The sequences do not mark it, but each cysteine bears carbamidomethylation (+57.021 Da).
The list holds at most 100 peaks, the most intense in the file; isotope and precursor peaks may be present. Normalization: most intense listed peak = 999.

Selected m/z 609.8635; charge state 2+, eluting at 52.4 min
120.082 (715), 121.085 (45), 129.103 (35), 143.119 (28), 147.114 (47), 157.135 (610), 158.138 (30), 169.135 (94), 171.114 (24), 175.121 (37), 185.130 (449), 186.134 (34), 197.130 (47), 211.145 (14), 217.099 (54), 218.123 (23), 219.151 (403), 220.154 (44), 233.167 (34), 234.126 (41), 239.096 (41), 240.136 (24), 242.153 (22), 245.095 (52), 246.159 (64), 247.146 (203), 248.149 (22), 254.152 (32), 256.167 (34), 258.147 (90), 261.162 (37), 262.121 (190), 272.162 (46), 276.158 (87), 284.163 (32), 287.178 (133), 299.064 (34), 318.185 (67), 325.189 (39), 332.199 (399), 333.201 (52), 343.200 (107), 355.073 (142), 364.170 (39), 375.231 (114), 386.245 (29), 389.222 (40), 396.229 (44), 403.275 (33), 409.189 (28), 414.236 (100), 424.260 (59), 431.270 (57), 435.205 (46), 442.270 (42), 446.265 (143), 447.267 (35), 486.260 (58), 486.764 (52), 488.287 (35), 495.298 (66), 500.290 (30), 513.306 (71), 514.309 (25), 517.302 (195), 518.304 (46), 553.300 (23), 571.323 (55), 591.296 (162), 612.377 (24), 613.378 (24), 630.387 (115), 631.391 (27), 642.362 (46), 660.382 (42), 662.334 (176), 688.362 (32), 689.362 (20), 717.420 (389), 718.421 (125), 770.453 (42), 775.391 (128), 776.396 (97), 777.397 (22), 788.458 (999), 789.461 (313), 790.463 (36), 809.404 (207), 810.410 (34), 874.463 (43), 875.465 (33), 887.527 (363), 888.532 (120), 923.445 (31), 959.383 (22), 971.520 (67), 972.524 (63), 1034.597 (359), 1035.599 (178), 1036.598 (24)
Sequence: AIFVASLAAVEK
Probability: 99%
Calculated monoisotopic mass: 1217.7020 Da; Bond coverage: 10 of 11; Protein's organism: Homo sapiens; Precursor neutral mass: 1217.712 Da; Order not shown by the fragments: A1-I2
Peaks accounted for: 120.082 (immonium F) | 121.085 (immonium F M+1) | 129.103 (y1-H2O) | 143.119 (internal-VA-CO) | 147.114 (y1) | 157.135 (a2) | 158.138 (a2 M+1) | 171.114 (internal-VA) | 185.130 (b2) | 186.134 (b2 M+1) | 219.151 (internal-FV-CO) | 220.154 (internal-FV-CO M+1) | 233.167 (internal-IF-CO) | 242.153 (internal-AAV) | 247.146 (internal-FV) | 248.149 (internal-FV M+1) | 254.152 (internal-ASL-H2O) | 256.167 (internal-LAA) | 258.147 (y2-H2O) | 261.162 (internal-IF) | 272.162 (internal-ASL) | 276.158 (y2) | 318.185 (internal-FVA) | 332.199 (b3) | 333.201 (b3 M+1) | 343.200 (internal-ASLA) | 375.231 (y3) | 403.275 (a4) | 431.270 (b4) | 446.265 (y4) | 447.267 (y4 M+1) | 517.302 (y5) | 518.304 (y5 M+1) | 571.323 (b6-H2O) | 612.377 (y6-H2O) | 630.387 (y6) | 631.391 (y6 M+1) | 717.420 (y7) | 718.421 (y7 M+1) | 770.453 (y8-H2O) | 788.458 (y8) | 789.461 (y8 M+1) | 790.463 (y8 M+2) | 887.527 (y9) | 888.532 (y9 M+1) | 1034.597 (y10) | 1035.599 (y10 M+1) | 1036.598 (y10 M+2)

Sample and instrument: The sample was obtained from Homo sapiens. The peptide ions were fragmented by HCD.